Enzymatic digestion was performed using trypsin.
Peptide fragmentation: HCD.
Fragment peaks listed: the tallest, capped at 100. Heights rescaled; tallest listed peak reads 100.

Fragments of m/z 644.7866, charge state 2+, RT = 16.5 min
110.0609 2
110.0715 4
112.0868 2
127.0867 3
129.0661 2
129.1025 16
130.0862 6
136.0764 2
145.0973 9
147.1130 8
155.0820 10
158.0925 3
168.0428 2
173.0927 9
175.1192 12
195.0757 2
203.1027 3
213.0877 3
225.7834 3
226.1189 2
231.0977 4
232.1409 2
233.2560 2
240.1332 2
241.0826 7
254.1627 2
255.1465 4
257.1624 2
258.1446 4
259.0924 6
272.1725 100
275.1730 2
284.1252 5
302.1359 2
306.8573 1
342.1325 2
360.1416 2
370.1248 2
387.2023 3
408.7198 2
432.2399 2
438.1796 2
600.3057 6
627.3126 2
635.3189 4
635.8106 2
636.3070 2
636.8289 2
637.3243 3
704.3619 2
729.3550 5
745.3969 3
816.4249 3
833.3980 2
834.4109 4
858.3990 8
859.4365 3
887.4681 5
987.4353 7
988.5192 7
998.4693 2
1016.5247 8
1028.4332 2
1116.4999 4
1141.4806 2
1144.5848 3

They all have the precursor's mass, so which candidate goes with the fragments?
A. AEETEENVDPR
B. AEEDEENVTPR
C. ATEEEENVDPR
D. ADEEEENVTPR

The peptide is ATEEEENVDPR (C).

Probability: 0.99
Matched peaks:
175.1192  y1
272.1725  y2
387.2023  y3
600.3057  y5
729.3550  y6
858.3990  y7
987.4353  y8
173.0927  b2
302.1359  b3
158.0925  y1-17
254.1627  y2-18
255.1465  y2-17
155.0820  b2-18
284.1252  b3-18
145.0973  a2
203.1027  int. TE-28
213.0877  int. DP
231.0977  int. TE
241.0826  int. EE-18
259.0924  int. EE
342.1325  int. TEE-18
360.1416  int. TEE
112.0868  Imm-R-17